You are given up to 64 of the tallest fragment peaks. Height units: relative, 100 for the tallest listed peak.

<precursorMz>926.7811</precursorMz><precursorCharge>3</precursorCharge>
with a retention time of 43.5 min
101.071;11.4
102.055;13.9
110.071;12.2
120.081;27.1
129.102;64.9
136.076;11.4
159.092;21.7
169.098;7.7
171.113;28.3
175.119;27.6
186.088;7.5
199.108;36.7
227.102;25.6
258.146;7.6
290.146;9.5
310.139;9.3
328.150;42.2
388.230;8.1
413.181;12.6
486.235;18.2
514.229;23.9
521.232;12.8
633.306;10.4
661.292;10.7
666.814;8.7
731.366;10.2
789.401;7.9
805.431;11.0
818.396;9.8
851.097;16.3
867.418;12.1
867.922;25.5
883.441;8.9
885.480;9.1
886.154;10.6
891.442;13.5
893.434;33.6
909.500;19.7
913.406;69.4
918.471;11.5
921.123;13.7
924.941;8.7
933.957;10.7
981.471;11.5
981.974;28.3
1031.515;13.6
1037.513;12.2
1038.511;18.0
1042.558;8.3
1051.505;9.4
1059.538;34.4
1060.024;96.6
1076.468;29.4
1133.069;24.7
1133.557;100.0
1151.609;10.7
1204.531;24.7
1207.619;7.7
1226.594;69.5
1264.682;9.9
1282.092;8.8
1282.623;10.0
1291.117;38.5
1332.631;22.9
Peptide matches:
- TPEWFGVIDSWKKQYPFSYEDR, probability 99%
Formula: C132H180N30O37
Calculated mass: 2777.3126 Da
Intensity explained: 37%
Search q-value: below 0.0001
Observed mass: 2777.321 Da
Order not fixed by the main ion series: T1-P2, G6-V7, I8-D9, S10-K12, P16-E20
Fragment matches: 101.071 (imm Q), 102.055 (imm E), 120.081 (imm F), 136.076 (imm Y), 159.092 (imm W), 171.113 (a2+), 175.119 (y1+), 199.108 (b2+), 290.146 (y2+), 310.139 (b3-H2O+), 328.150 (b3+), 413.181 (PEW internal), 486.235 (a4+), 514.229 (b4+), 633.306 (a5+), 661.292 (b5+), 666.814 (y10++), 867.418 (y13++), 913.406 (y7+), 981.471 (y15++), 1076.468 (y8+), 1204.531 (y9+), 1282.092 (y20-NH3++), 1332.631 (y10+)

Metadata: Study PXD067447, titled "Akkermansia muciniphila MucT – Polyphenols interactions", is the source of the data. The sample under study is from Akkermansia muciniphila ATCC BAA-835. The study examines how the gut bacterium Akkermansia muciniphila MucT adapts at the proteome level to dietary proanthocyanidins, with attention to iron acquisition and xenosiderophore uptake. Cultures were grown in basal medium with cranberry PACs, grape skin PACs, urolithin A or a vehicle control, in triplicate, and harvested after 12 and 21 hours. The sample: strain: MucT (ATCC BAA-835); material: cells; medium: basal medium; treatment: vehicle control; time: 12 h. Digestion protease: trypsin. Instrument used: Orbitrap Exploris 480. Fragmentation used: HCD.